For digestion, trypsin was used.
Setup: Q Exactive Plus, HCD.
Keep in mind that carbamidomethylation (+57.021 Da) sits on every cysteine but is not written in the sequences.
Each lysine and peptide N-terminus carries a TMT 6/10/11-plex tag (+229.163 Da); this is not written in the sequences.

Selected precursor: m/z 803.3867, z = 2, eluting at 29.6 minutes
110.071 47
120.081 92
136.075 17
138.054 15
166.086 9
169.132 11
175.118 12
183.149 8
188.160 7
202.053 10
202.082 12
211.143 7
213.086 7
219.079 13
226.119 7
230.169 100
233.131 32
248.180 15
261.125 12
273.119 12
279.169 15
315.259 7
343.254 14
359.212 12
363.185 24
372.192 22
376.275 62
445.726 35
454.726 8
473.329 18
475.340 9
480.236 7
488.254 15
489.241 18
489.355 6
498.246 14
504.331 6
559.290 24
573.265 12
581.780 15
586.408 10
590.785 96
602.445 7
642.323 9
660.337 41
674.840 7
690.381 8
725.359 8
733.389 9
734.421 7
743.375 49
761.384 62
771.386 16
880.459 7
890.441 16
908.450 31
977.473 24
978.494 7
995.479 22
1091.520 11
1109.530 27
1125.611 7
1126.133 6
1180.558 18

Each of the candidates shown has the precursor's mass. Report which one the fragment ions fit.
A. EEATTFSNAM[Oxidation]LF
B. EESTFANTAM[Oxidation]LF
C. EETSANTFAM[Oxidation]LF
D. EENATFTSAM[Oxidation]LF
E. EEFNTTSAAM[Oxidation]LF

Best fit: A
Looking at matched b and y ions, we get 11 for A, 6 for B, 6 for C, 6 for D and 6 for E.

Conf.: 99%
Peak assignments: {"166.086": "y1+", "279.169": "y2+", "359.212": "b1+", "488.254": "b2+", "559.290": "b3+", "660.337": "b4+", "761.384": "b5+", "908.450": "b6+", "995.479": "b7+", "1109.530": "b8+", "1180.558": "b9+", "642.323": "b4-H2O+", "743.375": "b5-H2O+", "890.441": "b6-H2O+", "977.473": "b7-H2O+", "1091.520": "b8-H2O+", "733.389": "a5+", "880.459": "a6+", "771.386": "parent-CH4SO++", "273.119": "int. SNA", "120.081": "imm(F)", "230.169": "tag ion"}